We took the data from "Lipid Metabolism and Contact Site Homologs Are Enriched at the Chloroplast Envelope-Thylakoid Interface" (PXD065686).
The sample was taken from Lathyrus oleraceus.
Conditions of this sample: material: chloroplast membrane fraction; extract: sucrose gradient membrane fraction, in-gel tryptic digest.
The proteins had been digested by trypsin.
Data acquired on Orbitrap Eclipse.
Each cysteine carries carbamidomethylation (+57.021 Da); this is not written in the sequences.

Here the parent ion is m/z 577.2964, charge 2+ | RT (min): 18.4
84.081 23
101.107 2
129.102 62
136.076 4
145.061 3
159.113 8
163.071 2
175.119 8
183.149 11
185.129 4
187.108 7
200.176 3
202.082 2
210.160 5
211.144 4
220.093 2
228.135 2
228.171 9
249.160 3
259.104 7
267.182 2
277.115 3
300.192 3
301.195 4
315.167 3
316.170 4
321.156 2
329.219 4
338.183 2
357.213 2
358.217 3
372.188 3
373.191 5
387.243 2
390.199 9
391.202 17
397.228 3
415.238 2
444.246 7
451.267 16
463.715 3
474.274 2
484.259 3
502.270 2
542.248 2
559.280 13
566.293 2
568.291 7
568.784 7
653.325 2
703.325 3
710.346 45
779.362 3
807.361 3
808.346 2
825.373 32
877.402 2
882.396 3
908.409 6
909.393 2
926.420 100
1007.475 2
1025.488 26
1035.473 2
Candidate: KVTN[+0.9840]GSDLYR [very high, 99%]
PTMs: deamidation on N4
Monoisotopic mass: 1152.5775 Da
Mass error: +0.6 ppm
Share of listed intensity explained: 62%
Backbone bonds with an ion: 9 of 9
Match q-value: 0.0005
Protein match: Protease Do-like 1 (KIW84_011471, A0A9D5GUQ2)
Location: 392-401
Organism: Pisum sativum
Precursor neutral mass: 1152.578 Da
Order not shown by the fragments: none
Peak labels: 84.081 is imm. K-NH3, 101.107 is a1, 136.076 is imm. Y, 145.061 is GS internal, 175.119 is y1, 200.176 is a2, 210.160 is b2-H2O, 211.144 is b2-NH3, 228.171 is b2, 321.156 is y2-NH3, 329.219 is b3, 338.183 is y2, 444.246 is b4, 451.267 is y3, 463.715 is y8²⁺, 566.293 is y4, 568.291 is p-H2O²⁺, 568.784 is p-NH3²⁺, 653.325 is y5, 703.325 is b7, 710.346 is y6, 807.361 is y7-H2O, 808.346 is y7-NH3, 825.373 is y7, 908.409 is y8-H2O, 909.393 is y8-NH3, 926.420 is y8, 1007.475 is y9-H2O, 1025.488 is y9